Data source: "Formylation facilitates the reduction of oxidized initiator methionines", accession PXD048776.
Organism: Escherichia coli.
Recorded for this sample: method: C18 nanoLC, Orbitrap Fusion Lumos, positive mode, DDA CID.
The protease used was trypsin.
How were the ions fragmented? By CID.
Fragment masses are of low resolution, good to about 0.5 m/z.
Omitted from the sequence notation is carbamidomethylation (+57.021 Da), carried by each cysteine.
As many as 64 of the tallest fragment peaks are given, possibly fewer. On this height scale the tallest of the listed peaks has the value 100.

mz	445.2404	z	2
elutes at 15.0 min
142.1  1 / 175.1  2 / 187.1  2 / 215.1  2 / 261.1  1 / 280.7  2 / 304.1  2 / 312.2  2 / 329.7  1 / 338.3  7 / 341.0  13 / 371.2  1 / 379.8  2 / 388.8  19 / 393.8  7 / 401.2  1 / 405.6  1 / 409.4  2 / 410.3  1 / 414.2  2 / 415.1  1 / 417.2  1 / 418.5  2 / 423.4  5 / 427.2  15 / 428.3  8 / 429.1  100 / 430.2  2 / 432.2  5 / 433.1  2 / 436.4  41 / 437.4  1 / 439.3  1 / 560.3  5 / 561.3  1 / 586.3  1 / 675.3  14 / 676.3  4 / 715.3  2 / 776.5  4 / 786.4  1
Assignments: 175.1 (y1), 215.1 (b2), 280.7 (y4^2), 338.3 (y5^2), 379.8 (y6-H2O^2), 388.8 (y6^2), 432.2 (y3), 433.1 (y3 13C), 436.4 (prec-H2O^2), 560.3 (y4), 561.3 (y4 13C), 675.3 (y5), 676.3 (y5 13C), 776.5 (y6)
Shortlist:
  ITDKQER, 0.99
Mods: none
Mass error: -0.3 ppm
Explained intensity: 39%
Bonds covered: 5 of 6
Neutral mass: 888.466 Da